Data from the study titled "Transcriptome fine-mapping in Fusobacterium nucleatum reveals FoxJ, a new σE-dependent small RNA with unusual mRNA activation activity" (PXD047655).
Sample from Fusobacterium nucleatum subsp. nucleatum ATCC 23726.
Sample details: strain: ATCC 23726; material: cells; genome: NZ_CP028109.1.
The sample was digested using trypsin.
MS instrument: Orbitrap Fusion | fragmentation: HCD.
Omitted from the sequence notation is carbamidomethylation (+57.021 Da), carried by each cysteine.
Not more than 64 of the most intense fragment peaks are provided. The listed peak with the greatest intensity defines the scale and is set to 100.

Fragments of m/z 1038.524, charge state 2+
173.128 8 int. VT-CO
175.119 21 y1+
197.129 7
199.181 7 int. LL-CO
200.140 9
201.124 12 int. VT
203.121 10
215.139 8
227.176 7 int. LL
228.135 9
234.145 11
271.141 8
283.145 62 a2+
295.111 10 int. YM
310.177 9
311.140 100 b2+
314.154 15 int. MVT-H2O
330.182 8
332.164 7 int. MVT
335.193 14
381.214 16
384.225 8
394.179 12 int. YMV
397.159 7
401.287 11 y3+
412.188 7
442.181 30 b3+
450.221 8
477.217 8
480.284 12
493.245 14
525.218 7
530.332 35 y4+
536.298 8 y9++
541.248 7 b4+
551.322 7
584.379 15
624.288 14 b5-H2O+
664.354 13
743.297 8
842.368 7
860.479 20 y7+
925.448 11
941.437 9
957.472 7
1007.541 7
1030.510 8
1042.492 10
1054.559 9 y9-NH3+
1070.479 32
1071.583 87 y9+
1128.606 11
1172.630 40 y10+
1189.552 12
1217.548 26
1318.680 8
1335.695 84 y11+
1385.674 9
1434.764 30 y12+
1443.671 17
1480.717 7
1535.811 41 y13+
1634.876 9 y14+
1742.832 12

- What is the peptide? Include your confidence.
  FYMVTVYTPNSKDELLR
Probability: 99%

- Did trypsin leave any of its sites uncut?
  The enzyme failed to cut after K12, giving a count of 1.

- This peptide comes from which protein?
  Exodeoxyribonuclease III (xth, D5RE30), residues 99 to 115.

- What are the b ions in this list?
  b2, b3 and b4.